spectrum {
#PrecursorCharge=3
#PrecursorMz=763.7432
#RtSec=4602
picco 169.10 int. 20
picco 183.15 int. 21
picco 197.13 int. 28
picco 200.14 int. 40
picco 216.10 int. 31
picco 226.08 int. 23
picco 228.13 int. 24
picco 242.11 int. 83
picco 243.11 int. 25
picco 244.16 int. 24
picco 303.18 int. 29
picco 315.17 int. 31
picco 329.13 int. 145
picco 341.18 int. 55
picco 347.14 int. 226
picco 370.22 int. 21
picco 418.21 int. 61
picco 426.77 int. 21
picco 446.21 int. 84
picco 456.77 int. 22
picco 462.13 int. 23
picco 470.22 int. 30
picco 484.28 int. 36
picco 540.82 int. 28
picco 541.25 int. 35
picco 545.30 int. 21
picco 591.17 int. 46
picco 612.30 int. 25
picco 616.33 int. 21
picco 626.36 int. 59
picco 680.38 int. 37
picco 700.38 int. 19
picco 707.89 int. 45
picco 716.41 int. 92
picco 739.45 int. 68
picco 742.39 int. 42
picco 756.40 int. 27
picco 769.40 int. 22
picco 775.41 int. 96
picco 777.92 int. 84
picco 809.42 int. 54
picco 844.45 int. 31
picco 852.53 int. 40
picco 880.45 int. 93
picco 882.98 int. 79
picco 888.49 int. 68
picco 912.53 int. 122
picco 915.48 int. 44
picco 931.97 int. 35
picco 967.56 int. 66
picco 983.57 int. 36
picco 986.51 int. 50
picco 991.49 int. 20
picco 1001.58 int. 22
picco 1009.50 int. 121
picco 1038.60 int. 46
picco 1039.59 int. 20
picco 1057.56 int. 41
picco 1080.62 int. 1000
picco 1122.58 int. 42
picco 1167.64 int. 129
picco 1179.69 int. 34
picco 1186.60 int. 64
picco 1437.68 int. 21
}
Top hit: RLVEQLLDAEIEAEEFTRK (near certain, 99%)
Chemical formula: C100H165N27O34; Theoretical neutral mass: 2288.2012 Da; Precursor mass error: +2.9 ppm; Bond coverage: 10 of 18; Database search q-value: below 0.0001; Measured neutral mass: 2288.208 Da; Residues the ladder does not order: R1-Q5, E15-K19
Peak identities:
b6^2	370.22
b7^2	426.77
b8^2	484.28
b5	626.36
y5	680.38
b6	739.45
y6	809.42
b7	852.53
y7	880.45
b8	967.56
y8-H2O	991.49
y8	1009.50
b9	1038.60
y9	1122.58
b10	1167.64
y12	1437.68
Apparently also in the isolation window: MSQVPAPVPLMSLR (2+, m/z 763.42): b3 347.14, b4 446.21, y6 716.41, y8 912.53, y9 983.57, y10 1080.62, y11 1179.69

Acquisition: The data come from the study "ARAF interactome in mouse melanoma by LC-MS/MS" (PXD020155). The sample material stems from Mus musculus. Recorded for this sample: strain: NRAS-mutated mouse melanoma cells; material: cultured melanoma cells; medium: HAM F-12 with 10% fetal bovine serum; extract: anti-ARAF immunoprecipitation, on-bead tryptic digest. Enzymatic digestion was performed using trypsin. These are HCD spectra acquired on Q Exactive HF-X.